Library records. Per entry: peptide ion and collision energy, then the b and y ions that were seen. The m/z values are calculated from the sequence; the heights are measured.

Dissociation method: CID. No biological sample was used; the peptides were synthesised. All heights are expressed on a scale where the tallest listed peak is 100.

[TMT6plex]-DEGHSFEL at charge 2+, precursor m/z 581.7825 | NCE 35
261.145 : 1 y(2)+
334.664 : 4 b(4)++
345.197 : 4 b(1)+
378.180 : 13 b(5)++
408.213 : 2 y(3)+
451.714 : 7 b(6)++
474.240 : 3 b(2)+
495.245 : 1 y(4)+
516.235 : 100 b(7)++
531.261 : 2 b(3)+
668.320 : 12 b(4)+
689.325 : 1 y(6)+
755.352 : 8 b(5)+
818.368 : 3 y(7)+
902.421 : 3 b(6)+

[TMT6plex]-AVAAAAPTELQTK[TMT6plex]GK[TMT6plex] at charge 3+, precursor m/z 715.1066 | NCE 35
301.207 : 21 b(1)+
376.276 : 12 y(1)+
395.781 : 6 y(3)++
400.276 : 33 b(2)+
433.297 : 25 y(2)+
446.305 : 22 y(4)++
471.313 : 34 b(3)+
510.334 : 11 y(5)++
542.350 : 40 b(4)+
566.876 : 47 y(6)++
613.387 : 54 b(5)+
631.398 : 7 y(7)++
681.922 : 13 y(8)++
684.424 : 83 b(6)+
730.448 : 100 y(9)++
765.966 : 31 y(10)++
781.477 : 3 b(7)+
790.555 : 11 y(3)+
801.485 : 53 y(11)++
837.004 : 49 y(12)++
856.011 : 26 b(13)++
872.522 : 54 y(13)++
882.525 : 2 b(8)+
884.522 : 12 b(14)++
891.603 : 26 y(4)+
922.056 : 49 y(14)++
1011.567 : 12 b(9)+
1019.661 : 13 y(5)+
1124.651 : 4 b(10)+
1132.745 : 7 y(6)+
1252.710 : 4 b(11)+
1261.788 : 3 y(7)+
1362.836 : 3 y(8)+
1459.888 : 14 y(9)+
1530.926 : 3 y(10)+
1601.963 : 3 y(11)+

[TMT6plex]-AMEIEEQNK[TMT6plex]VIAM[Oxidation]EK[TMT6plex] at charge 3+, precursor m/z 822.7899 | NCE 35
376.276 : 17 y(1)+
561.290 : 17 b(3)+
723.391 : 17 y(4)+
766.413 : 100 b(9)++
767.955 : 17 y(9)++
803.417 : 50 b(5)+
872.489 : 83 b(11)++
908.008 : 33 b(12)++

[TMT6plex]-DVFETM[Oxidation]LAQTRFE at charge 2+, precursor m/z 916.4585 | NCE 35
345.197 : 75 b(1)+
444.266 : 25 b(2)+
591.334 : 50 b(3)+
720.377 : 75 b(4)+
751.373 : 25 y(6)+
769.398 : 75 b(11)++
821.424 : 25 b(5)+
842.932 : 100 b(12)++
1112.541 : 25 y(9)+
1487.720 : 25 y(12)+

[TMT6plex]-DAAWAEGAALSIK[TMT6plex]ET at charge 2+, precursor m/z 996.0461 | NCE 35
345.197 : 8 b(1)+
416.234 : 10 b(2)+
487.271 : 21 b(3)+
495.805 : 2 y(7)++
531.324 : 2 y(8)++
559.835 : 2 y(9)++
606.366 : 10 y(3)+
624.356 : 3 y(10)++
673.351 : 27 b(4)+
719.450 : 8 y(4)+
744.388 : 21 b(5)+
752.914 : 1 y(12)++
788.433 : 24 y(13)++
806.482 : 19 y(5)+
823.951 : 57 y(14)++
871.996 : 25 b(13)++
873.430 : 35 b(6)+
919.566 : 15 y(6)+
930.452 : 20 b(7)+
936.517 : 100 b(14)++
1001.489 : 6 b(8)+
1061.640 : 6 y(8)+
1072.526 : 14 b(9)+
1118.662 : 22 y(9)+
1185.610 : 11 b(10)+
1247.704 : 9 y(10)+
1272.642 : 4 b(11)+
1318.742 : 16 y(11)+
1385.726 : 2 b(12)+
1504.821 : 7 y(12)+
1575.858 : 2 y(13)+
1646.895 : 5 y(14)+

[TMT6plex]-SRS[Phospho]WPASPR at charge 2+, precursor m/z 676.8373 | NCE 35
215.624 : 3 y(4)++
264.150 : 2 y(5)++
272.172 : 100 y(2)+
317.202 : 10 b(1)+
357.190 : 1 y(6)++
359.204 : 10 y(3)+
413.694 : 5 b(4)++
430.241 : 14 y(4)+
440.689 : 3 y(7)++
462.221 : 8 b(5)++
473.303 : 37 b(2)+
497.739 : 2 b(6)++
518.740 : 8 y(8)++
527.294 : 87 y(5)+
541.255 : 16 b(7)++
589.781 : 11 b(8)++
640.302 : 12 b(3)+
713.373 : 73 y(6)+
826.381 : 19 b(4)+
880.371 : 24 y(7)+
923.434 : 2 b(5)+
994.471 : 16 b(6)+
1036.472 : 10 y(8)+
1081.503 : 17 b(7)+
1178.556 : 16 b(8)+

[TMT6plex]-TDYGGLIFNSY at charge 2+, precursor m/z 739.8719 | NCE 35
269.113 : 8 y(2)+
383.156 : 8 y(3)+
446.245 : 4 b(2)+
530.225 : 35 y(4)+
609.308 : 7 b(3)+
643.309 : 17 y(5)+
666.330 : 2 b(4)+
723.351 : 5 b(5)+
756.393 : 1 y(6)+
813.414 : 2 y(7)+
836.435 : 34 b(6)+
870.436 : 5 y(8)+
949.519 : 100 b(7)+
1033.499 : 2 y(9)+
1096.588 : 35 b(8)+
1210.631 : 18 b(9)+

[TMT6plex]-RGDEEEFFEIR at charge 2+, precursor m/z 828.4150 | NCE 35
288.203 : 50 y(2)+
386.271 : 24 b(1)+
417.246 : 2 y(3)+
443.293 : 3 b(2)+
473.227 : 6 b(6)++
546.762 : 5 b(7)++
558.320 : 74 b(3)+
564.314 : 4 y(4)+
684.817 : 40 b(9)++
687.362 : 17 b(4)+
711.382 : 44 y(5)+
741.359 : 26 b(10)++
816.405 : 15 b(5)+
840.425 : 21 y(6)+
945.448 : 27 b(6)+
969.468 : 25 y(7)+
1092.516 : 6 b(7)+
1098.510 : 66 y(8)+
1213.537 : 5 y(9)+
1239.584 : 9 b(8)+
1270.559 : 34 y(10)+
1368.627 : 100 b(9)+
1481.711 : 25 b(10)+

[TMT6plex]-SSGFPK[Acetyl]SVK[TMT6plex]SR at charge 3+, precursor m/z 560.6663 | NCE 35
175.119 : 10 y(1)+
262.151 : 4 y(2)+
310.208 : 3 y(3)++
317.202 : 10 b(1)+
359.742 : 8 y(4)++
403.258 : 14 y(5)++
404.234 : 8 b(2)+
438.245 : 6 b(6)++
461.256 : 27 b(3)+
481.761 : 6 b(7)++
488.311 : 7 y(6)++
531.295 : 7 b(8)++
536.837 : 61 y(7)++
608.324 : 100 b(4)+
610.372 : 15 y(8)++
619.409 : 10 y(3)+
638.882 : 28 y(9)++
682.398 : 53 y(10)++
705.377 : 4 b(5)+
709.924 : 36 b(9)++
718.477 : 11 y(4)+
753.440 : 75 b(10)++
805.509 : 18 y(5)+
875.482 : 8 b(6)+
962.514 : 6 b(7)+
975.615 : 3 y(6)+
1061.583 : 3 b(8)+
1072.668 : 19 y(7)+
1276.757 : 1 y(9)+

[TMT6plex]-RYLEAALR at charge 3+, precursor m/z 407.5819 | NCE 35
175.119 : 25 y(1)+
193.639 : 12 b(1)++
288.203 : 12 y(2)+
331.713 : 12 b(3)++
336.706 : 12 y(6)++
359.240 : 25 y(3)+
386.271 : 62 b(1)+
396.234 : 50 b(4)++
430.277 : 62 y(4)+
431.753 : 50 b(5)++
467.271 : 100 b(6)++
523.813 : 75 b(7)++
559.320 : 38 y(5)+